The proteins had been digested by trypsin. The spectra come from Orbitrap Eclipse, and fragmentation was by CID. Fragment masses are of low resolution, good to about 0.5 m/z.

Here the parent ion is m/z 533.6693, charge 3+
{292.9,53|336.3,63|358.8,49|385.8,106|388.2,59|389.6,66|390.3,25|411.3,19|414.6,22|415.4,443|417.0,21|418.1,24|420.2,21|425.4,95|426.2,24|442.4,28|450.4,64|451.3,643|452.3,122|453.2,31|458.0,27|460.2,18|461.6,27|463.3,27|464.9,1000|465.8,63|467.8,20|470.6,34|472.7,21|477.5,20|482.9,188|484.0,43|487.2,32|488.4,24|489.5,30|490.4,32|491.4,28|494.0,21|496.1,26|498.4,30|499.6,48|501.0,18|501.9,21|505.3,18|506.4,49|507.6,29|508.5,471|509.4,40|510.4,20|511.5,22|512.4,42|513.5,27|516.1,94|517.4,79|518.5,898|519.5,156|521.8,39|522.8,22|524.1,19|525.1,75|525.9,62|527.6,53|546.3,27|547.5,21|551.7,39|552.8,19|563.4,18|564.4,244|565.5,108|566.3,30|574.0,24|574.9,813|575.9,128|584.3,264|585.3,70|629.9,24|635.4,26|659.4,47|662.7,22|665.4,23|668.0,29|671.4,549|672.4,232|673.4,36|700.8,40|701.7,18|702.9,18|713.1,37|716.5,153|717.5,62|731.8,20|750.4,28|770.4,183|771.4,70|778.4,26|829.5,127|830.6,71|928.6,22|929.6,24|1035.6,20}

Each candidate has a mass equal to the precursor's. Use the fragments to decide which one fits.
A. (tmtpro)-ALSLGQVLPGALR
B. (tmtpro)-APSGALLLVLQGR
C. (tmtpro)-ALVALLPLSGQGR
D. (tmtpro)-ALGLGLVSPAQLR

The answer is (tmtpro)-ALGLGLVSPAQLR, option D.

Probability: 0.99
Interpreted peaks: b7^2 at 464.9 | a3 or y10-H2O^2 at 518.5 | y6 at 671.4 | b8^2 at 508.5 | b6^2 at 415.4 | y5 at 584.3 | y6 iso1 at 672.4 | y7 at 770.4 | b5 at 716.5 | b6 at 829.5 | y7^2 at 385.8 | b6 iso1 at 830.6 | y7 iso1 at 771.4 | y5 iso1 at 585.3 | b5 iso1 at 717.5 | b4 at 659.4 | y4 at 487.2 | b3 at 546.3 | b7 at 928.6